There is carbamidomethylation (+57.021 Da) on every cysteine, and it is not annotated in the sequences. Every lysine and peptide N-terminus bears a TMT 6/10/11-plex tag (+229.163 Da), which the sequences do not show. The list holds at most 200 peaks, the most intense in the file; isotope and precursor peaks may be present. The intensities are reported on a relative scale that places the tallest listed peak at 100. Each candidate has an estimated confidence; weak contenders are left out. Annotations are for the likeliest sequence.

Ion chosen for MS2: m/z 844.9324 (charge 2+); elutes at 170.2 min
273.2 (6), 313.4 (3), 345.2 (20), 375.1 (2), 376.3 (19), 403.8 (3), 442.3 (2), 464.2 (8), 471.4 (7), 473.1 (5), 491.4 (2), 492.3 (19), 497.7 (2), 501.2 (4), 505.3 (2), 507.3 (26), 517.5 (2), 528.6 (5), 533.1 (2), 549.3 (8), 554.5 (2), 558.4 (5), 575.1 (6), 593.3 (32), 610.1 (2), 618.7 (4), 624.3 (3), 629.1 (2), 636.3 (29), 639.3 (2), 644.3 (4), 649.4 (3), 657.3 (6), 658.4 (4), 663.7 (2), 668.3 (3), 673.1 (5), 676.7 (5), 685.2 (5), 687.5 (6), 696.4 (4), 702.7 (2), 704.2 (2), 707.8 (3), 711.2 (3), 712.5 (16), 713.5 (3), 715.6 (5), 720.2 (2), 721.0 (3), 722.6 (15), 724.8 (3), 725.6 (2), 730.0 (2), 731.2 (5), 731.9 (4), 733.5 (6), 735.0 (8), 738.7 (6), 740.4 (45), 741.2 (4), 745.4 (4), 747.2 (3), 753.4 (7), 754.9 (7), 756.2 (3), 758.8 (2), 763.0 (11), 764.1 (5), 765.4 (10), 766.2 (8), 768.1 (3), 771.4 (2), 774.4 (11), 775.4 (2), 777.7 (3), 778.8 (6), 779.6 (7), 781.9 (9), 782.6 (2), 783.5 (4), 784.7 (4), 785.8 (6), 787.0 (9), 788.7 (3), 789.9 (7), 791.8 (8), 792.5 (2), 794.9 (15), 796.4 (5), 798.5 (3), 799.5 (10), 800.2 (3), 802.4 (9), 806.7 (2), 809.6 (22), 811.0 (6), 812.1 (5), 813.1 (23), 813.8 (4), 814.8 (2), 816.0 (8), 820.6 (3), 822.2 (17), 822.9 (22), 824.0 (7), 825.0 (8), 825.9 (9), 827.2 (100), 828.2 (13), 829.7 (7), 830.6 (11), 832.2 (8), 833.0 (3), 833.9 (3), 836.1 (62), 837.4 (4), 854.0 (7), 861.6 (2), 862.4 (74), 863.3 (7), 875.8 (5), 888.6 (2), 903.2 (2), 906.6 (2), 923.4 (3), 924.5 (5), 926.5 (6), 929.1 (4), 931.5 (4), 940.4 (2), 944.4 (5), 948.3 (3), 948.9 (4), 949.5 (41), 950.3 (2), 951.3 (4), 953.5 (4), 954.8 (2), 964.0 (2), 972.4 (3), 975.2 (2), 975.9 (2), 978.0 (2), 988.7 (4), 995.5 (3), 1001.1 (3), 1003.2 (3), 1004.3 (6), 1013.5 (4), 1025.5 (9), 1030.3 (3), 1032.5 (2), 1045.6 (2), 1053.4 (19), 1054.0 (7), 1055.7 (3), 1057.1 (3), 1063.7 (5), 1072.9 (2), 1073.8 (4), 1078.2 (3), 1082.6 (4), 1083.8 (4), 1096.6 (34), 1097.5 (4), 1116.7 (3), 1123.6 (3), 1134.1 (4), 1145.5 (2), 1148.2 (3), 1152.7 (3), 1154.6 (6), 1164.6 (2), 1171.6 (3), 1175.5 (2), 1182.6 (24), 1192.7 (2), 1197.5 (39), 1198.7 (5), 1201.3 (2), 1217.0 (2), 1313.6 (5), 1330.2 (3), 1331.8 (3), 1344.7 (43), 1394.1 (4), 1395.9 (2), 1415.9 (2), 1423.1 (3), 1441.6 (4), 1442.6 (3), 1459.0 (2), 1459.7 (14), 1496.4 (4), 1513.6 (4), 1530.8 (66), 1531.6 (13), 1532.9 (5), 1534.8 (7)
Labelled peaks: 376.3 y1 +K, 507.3 y2 +M, 636.3 y3 +E, 765.4 y4 +E, 862.4 y5 +P, 949.5 y6 +S, 1096.6 y7 +F, 1197.5 y8 +T, 1344.7 y9 +F, 345.2 b1 +D, 492.3 b2 +F, 593.3 b3 +T, 740.4 b4 +F, 827.2 b5 +S, 924.5 b6 +P, 1053.4 b7 +E, 1182.6 b8 +E, 1313.6 b9 +M, 931.5 y6-H2O, 464.2 a2, 1025.5 a7, 836.1 p-H2O++, 741.2 b4 isotope, 828.2 b5 isotope, 863.3 y5 isotope, 1097.5 y7 isotope
ID: DFTFSPEEMK - 99%
Mods: only the fixed ones
Chemical formula: C71[13C]8H119N13[15N]2O23S
Calculated monoisotopic mass: 1687.8533 Da
Matched intensity: 44%
Bonds covered: 9 of 9
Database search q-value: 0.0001
Precursor neutral mass: 1687.850 Da
Specificity: one end was not made by the enzyme

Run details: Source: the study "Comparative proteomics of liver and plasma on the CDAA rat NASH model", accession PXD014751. Organism of origin: Rattus norvegicus. Enzymatic digestion was performed using trypsin. Precursors were fragmented using CID; instrument: Orbitrap Fusion Lumos. Fragment masses are of low resolution, good to about 0.5 m/z.